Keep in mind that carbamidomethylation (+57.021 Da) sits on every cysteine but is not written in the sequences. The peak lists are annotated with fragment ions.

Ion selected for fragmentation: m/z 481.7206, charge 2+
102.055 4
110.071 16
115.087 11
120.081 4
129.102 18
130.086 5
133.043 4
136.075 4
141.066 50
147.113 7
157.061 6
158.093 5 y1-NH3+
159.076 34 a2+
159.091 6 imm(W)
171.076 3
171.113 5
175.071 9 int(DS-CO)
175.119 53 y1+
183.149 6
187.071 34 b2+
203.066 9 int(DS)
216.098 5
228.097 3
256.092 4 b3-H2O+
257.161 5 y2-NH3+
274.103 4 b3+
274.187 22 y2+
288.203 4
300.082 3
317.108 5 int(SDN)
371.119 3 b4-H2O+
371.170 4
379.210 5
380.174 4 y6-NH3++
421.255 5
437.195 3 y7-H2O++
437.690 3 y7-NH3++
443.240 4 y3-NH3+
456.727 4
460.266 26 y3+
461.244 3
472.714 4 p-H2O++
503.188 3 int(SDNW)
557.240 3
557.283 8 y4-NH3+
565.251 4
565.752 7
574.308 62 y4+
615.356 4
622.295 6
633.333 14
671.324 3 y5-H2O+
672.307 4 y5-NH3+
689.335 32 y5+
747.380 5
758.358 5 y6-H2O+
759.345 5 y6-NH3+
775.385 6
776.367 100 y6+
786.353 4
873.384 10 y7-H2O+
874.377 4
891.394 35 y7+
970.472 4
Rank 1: ADSDNWVR, very strong, 99%
Mods: none; Error: +1.3 ppm; Backbone bonds with an ion: 7 of 7; Source protein: Titin (TTN, Q8WZ42); Protein's organism: Homo sapiens; Measured neutral mass: 961.427 Da; Residues the ladder does not order: none

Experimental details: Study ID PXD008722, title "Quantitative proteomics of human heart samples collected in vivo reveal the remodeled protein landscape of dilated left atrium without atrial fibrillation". The sample originates from Homo sapiens. Sample conditions: material: right atrium biopsy; clinical group: mitral valve regurgitation; fraction: 10. Protease used: trypsin. Setup: Q Exactive, HCD.